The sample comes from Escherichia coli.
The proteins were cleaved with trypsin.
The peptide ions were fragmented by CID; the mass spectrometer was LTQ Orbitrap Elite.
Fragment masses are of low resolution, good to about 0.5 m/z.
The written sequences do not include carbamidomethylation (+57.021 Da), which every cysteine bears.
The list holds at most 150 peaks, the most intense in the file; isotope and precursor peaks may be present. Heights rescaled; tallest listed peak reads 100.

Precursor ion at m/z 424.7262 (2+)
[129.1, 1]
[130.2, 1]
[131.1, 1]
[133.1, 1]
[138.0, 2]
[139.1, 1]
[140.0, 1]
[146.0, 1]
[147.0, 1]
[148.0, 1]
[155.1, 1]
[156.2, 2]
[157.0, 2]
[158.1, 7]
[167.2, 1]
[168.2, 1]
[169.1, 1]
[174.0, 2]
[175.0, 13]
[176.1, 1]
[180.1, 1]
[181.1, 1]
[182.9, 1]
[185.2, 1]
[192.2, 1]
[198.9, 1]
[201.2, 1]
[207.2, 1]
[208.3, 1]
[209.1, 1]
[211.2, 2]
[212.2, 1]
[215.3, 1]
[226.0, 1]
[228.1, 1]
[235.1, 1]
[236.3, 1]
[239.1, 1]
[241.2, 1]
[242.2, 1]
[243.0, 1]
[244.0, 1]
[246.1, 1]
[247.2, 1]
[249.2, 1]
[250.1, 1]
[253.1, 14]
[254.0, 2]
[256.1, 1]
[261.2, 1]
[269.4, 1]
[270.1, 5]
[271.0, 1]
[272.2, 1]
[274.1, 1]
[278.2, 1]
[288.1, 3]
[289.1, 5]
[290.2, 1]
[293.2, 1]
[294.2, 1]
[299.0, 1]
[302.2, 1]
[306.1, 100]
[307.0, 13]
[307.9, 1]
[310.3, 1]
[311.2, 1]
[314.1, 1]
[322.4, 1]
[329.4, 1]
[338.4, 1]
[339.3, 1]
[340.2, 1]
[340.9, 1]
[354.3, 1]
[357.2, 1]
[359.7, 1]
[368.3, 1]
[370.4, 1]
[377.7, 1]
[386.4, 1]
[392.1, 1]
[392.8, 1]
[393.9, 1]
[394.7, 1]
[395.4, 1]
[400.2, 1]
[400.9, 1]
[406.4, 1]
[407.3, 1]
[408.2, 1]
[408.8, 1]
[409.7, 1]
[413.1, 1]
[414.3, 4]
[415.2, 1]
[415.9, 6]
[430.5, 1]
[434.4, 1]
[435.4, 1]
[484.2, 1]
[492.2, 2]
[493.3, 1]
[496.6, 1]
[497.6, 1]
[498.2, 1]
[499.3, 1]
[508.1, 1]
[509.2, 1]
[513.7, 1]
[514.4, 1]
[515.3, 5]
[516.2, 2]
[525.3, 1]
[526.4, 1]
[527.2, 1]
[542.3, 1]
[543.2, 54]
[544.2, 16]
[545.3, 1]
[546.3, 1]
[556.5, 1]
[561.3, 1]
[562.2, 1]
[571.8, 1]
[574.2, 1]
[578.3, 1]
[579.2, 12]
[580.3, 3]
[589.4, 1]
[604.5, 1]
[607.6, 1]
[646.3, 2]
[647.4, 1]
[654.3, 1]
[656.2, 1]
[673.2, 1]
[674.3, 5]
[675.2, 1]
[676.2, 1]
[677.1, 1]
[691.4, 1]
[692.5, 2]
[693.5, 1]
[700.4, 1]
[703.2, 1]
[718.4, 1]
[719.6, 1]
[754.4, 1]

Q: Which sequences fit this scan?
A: LRSGEMR (firm, 99%)

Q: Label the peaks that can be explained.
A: [(175.0, "y1+"), (306.1, "y2+"), (492.2, "y4+"), (579.2, "y5+"), (270.1, "b2+"), (414.3, "b4+"), (543.2, "b5+"), (674.3, "b6+"), (158.1, "y1-NH3+"), (288.1, "y2-H2O+"), (289.1, "y2-NH3+"), (253.1, "b2-NH3+"), (515.3, "a5+"), (415.2, "b4+ M+1"), (493.3, "y4+ M+1"), (544.2, "b5+ M+1"), (580.3, "y5+ M+1"), (675.2, "b6+ M+1")]

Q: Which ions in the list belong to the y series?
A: y1, y2, y4 and y5.

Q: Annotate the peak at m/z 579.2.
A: The annotation at m/z 579.2 is y5+, which stands for the last 5 residues (SGEMR), charge 1+.

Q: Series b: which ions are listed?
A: b2, b4, b5 and b6.